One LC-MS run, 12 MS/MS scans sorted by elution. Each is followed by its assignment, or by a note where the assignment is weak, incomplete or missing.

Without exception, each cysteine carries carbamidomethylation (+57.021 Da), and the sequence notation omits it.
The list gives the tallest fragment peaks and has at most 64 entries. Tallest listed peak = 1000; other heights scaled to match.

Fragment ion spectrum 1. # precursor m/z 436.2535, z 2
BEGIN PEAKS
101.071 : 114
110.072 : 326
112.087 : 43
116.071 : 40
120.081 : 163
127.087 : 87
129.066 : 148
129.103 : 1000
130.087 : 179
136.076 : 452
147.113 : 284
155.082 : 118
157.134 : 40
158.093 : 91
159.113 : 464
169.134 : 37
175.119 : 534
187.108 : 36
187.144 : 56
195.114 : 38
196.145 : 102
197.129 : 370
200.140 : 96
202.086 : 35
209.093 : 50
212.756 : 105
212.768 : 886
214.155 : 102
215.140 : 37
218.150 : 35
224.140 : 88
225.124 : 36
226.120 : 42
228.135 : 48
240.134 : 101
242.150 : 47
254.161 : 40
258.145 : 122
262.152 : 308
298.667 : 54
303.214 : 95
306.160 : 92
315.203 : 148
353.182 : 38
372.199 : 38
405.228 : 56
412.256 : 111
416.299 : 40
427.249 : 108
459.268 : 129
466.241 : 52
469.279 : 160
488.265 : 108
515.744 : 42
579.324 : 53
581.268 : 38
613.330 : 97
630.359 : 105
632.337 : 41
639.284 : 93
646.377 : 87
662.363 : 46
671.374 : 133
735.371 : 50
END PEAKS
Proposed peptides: unassigned

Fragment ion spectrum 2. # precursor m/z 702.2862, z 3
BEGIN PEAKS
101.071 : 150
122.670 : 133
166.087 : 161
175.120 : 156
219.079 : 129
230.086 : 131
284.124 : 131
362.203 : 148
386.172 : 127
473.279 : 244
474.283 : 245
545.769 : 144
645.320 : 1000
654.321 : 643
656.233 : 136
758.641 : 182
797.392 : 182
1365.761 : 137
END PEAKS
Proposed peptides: unknown

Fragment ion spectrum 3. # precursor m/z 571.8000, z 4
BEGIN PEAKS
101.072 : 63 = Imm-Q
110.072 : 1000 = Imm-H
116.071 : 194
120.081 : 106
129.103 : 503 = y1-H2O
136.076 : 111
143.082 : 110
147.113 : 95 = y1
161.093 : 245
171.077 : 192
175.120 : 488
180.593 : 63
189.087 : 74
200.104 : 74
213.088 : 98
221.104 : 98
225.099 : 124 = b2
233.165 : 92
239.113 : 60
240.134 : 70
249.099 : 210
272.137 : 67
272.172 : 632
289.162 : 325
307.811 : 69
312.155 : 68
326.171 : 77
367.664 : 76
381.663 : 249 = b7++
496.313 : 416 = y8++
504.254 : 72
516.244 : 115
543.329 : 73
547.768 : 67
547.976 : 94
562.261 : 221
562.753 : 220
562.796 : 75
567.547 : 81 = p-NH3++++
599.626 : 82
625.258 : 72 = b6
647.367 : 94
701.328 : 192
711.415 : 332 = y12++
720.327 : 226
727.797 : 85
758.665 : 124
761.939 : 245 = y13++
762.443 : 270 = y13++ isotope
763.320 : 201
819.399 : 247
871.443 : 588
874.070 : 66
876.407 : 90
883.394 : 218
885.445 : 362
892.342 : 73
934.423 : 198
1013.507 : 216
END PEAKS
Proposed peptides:
  HSSTPDHTSTLEPPRLPQRK | 90%

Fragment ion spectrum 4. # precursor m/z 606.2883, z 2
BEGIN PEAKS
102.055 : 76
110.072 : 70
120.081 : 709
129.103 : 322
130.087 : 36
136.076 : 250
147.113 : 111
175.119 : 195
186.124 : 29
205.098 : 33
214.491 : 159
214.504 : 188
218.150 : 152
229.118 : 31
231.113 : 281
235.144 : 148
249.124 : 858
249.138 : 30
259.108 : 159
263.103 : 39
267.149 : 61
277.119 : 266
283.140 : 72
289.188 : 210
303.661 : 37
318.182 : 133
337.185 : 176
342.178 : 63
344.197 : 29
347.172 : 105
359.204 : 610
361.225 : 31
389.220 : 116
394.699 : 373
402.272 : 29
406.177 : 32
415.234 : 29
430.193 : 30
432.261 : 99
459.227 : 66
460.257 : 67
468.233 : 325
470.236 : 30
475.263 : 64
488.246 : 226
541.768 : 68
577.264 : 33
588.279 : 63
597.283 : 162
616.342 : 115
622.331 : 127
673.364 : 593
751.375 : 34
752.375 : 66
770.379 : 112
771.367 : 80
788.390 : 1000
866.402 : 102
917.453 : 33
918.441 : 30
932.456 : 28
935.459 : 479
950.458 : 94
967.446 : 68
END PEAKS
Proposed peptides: no confident match

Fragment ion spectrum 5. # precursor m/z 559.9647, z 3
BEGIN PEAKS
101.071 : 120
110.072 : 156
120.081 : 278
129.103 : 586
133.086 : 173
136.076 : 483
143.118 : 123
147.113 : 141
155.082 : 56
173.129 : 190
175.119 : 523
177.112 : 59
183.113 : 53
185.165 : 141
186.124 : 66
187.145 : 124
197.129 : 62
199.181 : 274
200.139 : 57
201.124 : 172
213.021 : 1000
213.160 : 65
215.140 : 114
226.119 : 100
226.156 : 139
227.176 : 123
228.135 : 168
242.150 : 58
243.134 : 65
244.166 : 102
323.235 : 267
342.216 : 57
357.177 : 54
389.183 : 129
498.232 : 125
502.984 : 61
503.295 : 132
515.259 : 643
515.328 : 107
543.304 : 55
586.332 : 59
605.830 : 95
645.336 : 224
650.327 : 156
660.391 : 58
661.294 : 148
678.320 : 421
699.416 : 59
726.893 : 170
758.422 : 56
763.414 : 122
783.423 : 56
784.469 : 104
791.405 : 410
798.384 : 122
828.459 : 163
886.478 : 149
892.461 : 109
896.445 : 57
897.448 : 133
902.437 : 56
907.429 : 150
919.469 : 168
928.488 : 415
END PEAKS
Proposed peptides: no peptide assigned
Part of the spectrum fits: LNELM(+15.99)SQIR [z=2] - 175.119 [y1], 228.135 [b2], 357.177 [b3], 503.295 [y4], 650.327 [y5], 763.414 [y6], 892.461 [y7]

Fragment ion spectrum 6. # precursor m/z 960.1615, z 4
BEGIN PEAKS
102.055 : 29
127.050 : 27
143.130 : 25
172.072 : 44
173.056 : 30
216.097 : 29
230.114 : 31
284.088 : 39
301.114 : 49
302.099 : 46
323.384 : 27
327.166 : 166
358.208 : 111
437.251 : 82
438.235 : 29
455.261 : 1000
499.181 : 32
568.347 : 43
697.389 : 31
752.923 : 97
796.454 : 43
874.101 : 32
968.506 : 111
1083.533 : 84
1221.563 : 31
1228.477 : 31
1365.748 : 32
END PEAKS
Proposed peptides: unknown

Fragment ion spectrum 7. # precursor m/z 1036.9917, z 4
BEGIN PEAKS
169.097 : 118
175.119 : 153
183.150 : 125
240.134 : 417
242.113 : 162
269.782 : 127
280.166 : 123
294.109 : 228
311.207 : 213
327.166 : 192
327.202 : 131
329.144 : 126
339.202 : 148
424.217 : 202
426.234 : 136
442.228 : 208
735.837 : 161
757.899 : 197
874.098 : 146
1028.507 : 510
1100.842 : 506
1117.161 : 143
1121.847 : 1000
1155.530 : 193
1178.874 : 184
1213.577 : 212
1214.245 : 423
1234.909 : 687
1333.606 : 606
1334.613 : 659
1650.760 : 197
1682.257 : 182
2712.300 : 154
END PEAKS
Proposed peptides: unidentified

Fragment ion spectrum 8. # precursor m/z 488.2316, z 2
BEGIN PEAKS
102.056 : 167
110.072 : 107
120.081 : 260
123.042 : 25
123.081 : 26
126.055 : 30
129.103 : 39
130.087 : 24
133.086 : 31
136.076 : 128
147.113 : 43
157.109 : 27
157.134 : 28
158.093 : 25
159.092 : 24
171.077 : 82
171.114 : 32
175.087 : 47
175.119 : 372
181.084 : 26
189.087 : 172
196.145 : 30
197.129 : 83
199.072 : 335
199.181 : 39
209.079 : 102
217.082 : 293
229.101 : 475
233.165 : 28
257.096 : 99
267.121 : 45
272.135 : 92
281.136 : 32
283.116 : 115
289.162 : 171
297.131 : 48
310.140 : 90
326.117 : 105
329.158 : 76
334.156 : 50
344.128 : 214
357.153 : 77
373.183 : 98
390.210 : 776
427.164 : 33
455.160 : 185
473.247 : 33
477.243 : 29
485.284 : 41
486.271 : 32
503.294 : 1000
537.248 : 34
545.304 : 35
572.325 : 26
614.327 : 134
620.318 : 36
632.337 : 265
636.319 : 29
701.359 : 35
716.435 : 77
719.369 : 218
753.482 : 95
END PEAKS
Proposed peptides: not identified

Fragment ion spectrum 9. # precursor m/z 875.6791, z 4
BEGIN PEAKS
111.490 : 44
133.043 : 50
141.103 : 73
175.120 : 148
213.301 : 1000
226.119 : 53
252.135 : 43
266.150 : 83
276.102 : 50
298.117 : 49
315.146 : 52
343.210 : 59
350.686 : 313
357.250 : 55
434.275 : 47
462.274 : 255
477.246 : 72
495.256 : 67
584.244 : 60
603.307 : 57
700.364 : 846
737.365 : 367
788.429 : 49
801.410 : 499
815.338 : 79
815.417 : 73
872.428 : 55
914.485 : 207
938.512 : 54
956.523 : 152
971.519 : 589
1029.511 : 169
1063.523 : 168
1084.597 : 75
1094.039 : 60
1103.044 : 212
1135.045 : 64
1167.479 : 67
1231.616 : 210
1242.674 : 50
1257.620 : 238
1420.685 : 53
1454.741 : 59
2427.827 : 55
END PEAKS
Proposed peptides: none found

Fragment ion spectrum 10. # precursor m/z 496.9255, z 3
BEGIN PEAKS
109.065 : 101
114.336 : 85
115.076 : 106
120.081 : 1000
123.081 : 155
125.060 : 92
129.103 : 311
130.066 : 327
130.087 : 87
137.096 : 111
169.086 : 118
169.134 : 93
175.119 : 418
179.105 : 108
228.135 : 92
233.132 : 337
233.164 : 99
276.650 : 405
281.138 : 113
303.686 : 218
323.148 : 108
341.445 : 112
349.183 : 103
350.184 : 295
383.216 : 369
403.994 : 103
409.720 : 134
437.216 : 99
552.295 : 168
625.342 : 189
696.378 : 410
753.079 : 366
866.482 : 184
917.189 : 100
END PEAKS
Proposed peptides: not identified

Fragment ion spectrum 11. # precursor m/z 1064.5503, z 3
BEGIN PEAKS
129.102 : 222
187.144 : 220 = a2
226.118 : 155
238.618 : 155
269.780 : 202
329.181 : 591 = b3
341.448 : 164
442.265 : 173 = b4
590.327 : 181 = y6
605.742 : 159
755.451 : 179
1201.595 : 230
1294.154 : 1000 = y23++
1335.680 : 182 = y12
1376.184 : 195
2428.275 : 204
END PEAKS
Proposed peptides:
  TINLYPLTNYTFGTKEPLYEKDSSVAAR | 60%

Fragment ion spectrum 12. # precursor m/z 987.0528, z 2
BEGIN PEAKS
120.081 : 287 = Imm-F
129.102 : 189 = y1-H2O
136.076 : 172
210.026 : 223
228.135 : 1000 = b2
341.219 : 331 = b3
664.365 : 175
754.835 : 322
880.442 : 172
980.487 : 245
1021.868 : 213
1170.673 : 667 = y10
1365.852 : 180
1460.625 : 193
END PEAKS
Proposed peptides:
  LNLFSLDPDIDTLKLQK | 60%

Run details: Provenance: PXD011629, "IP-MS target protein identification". The sample: material: SDS-PAGE gel band of immunoprecipitate; treatment: immunoprecipitation with monoclonal antibody; extract: antibody pull-down, in-gel digest. Digestion was done with trypsin. Fragmentation by HCD.